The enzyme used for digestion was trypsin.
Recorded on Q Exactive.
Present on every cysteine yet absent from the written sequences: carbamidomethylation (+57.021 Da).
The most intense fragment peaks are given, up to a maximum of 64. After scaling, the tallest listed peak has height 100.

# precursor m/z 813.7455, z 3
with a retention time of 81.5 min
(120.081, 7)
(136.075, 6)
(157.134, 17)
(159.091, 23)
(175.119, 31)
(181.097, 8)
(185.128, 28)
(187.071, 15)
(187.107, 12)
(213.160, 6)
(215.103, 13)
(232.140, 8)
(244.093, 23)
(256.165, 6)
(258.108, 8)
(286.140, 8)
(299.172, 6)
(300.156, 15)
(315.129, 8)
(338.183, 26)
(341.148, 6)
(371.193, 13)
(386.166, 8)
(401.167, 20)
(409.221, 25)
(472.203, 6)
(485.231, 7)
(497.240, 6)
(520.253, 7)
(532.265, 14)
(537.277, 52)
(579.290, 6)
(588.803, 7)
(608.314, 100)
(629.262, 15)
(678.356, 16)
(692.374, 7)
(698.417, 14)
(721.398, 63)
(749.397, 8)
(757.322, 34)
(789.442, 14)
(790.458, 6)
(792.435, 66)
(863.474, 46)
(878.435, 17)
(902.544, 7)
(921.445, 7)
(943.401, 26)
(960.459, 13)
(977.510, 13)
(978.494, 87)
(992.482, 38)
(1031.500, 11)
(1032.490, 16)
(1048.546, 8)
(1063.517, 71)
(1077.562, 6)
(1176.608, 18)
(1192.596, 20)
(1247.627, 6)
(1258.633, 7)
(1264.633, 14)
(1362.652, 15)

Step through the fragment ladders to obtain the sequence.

The 3+ precursor ion, m/z 813.7455, has neutral mass 2438.215 Da.

With water plus a proton (19.018) as the starting point, the y ladder from the C-terminus reads:
y1 175.119: +156.101 = R
y2 338.183: +163.064 = Y
y3 409.221: +71.038 = A
y4 537.277: +128.056 = Q
y5 608.314: +71.037 = A
y6 721.398: +113.084 = L/I
y7 792.435: +71.037 = A
y8 863.474: +71.039 = A
y9 978.494: +115.020 = D
y10 1077.562: +99.068 = V
y11 1192.596: +115.034 = D
From the end of the y ladder to the whole peptide (MH+): 1246.63 = an unassigned stretch

b ions: N-terminus first, starting mass one proton (1.007):
b(n) 244.093: +243.086 = tentatively D + Q, or E + N, or G + W, order unknown
b(n) 315.129: +71.036 = A
b(n) 386.166: +71.037 = A
b(n) 485.231: +99.065 = V
b(n) 921.445: +436.214 = an unassigned stretch
b(n) 992.482: +71.037 = A
b(n) 1063.517: +71.035 = A
b(n) 1176.608: +113.091 = L/I
b(n) 1247.627: +71.019 = A
b(n) 1362.652: +115.025 = D

Sequence with mass gaps: <gap 243.086>AAV<gap 436.214>AALADVDAALAQAYR. L stands for leucine or isoleucine, which have the same mass.

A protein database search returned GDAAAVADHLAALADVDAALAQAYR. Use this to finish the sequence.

- GDA: calculated 243.086, observed 243.086
- ADHL: calculated 436.207, observed 436.214
The peptide's calculated mass is 2438.219 Da.

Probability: 0.99
Peak labels:
175.119  y1
338.183  y2
409.221  y3
537.277  y4
608.314  y5
721.398  y6
792.435  y7
863.474  y8
978.494  y9
1077.562  y10
1192.596  y11
244.093  b3
315.129  b4
386.166  b5
485.231  b6
921.445  b10
992.482  b11
1063.517  b12
532.265  b12 2+
1176.608  b13
588.803  b13 2+
1247.627  b14
1362.652  b15
520.253  y4-NH3
157.134  internal LA-CO
185.128  internal LA
187.071  internal DA
187.107  internal DV-CO
215.103  internal DV
256.165  internal LAA
258.108  internal DAA
286.140  internal VAD
300.156  internal LAD
371.193  internal ALAD
401.167  internal ADVD
136.075  Y immonium